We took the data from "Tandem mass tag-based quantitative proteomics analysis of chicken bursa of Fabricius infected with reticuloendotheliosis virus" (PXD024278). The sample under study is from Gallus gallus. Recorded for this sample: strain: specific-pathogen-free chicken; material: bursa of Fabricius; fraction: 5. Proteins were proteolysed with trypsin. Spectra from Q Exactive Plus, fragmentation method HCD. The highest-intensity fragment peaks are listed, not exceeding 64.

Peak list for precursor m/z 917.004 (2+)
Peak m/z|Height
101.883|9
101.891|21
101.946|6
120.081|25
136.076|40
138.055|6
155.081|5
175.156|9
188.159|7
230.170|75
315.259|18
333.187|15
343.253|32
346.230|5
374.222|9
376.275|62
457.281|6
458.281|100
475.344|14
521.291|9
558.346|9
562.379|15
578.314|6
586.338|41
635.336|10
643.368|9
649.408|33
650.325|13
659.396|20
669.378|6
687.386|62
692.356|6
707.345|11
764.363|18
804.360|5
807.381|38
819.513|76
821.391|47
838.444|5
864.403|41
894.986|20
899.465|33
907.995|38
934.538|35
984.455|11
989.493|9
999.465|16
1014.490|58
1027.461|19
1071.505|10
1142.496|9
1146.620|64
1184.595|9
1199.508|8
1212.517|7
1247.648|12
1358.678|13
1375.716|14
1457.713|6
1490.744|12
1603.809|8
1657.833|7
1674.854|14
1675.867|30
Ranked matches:
* (+229.16)-LN(+0.98)QTPDDGISSVK(+229.16) - almost certain
Bond coverage: 11 of 12
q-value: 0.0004
Order not fixed by the main ion series: P5-D6
Annotation:
tag ion	230.17
a1	315.26
b1	343.25
y1	376.28
b2	458.28
y2	475.34
a3	558.35
y3	562.38
b3	586.34
y4	649.41
b4-18	669.38
b4	687.39
y6	819.51
b6	899.47
p-18(2+)	908.00
y7	934.54
b7	1014.49
b8	1071.51
y9	1146.62
b9	1184.60
y10	1247.65
b11	1358.68
y11	1375.72
b12	1457.71
y12	1490.74